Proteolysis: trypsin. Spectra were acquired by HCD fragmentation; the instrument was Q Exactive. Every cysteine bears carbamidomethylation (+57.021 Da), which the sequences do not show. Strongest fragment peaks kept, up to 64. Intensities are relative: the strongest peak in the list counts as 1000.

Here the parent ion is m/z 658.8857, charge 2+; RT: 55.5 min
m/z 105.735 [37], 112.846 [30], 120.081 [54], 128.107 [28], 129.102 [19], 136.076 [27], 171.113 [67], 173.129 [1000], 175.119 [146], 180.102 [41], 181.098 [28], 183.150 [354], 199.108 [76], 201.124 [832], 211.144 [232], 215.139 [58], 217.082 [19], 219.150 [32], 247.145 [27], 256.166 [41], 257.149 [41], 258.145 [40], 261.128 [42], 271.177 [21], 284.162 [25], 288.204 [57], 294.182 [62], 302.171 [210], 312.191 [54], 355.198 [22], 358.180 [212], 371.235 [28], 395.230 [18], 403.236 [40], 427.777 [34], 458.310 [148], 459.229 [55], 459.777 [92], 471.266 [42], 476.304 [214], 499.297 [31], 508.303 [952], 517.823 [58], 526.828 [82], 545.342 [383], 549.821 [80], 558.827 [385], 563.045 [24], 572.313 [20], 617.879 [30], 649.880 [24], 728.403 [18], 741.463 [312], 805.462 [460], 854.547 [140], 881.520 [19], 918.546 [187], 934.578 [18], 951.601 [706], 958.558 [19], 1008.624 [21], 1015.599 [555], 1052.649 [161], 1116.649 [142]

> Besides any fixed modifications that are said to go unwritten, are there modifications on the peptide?
Yes (oxidation on M6).

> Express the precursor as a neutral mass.
First m/z − 1.00728, then × 2: 1315.757 Da.

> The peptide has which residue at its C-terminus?
R = arginine.

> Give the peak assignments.
int(GI) (171.113), a2 (173.129), y1 (175.119), int(TP-H2O) (181.098), int(PL-CO) (183.150), int(TP) (199.108), b2 (201.124), int(PL) (211.144), int(IT) (215.139), int(LSG) (258.145), int(LM(+15.99)) (261.128), y2-NH3 (271.177), b3-H2O (284.162), y2 (288.204), int(ITP-H2O) (294.182), b3 (302.171), int(ITP) (312.191), int(PLM(+15.99)) (358.180), y7-CH4SO++ (371.235), y7++ (403.236), y8-CH4SO++ (427.777), y4 (458.310), int(TPLM(+15.99)) (459.229), y8++ (459.777), int(PLM(+15.99)L) (471.266), y9-CH4SO++ (476.304), y9-H2O++ (499.297), y9++ (508.303), y10-CH4SO++ (526.828), y5 (545.342), y10-H2O++ (549.821), y10++ (558.827), p-H2O++ (649.880), y7-CH4SO (741.463), y7 (805.462), y8-CH4SO (854.547), y8 (918.546), y9-CH4SO (951.601), y9 (1015.599), y10-CH4SO (1052.649), y10 (1116.649)

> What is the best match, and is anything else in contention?
SITPLM(+15.99)LSGIIR [firm]

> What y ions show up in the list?
y1, y2, y4, y5, y7, y8, y9 and y10.

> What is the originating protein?
Lysine-specific demethylase 2B (KDM2B, Q8NHM5), residues 1112 to 1123.

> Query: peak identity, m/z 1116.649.
m/z 1116.649: y10, the last 10 residues (TPLMLSGIIR), charge 1+.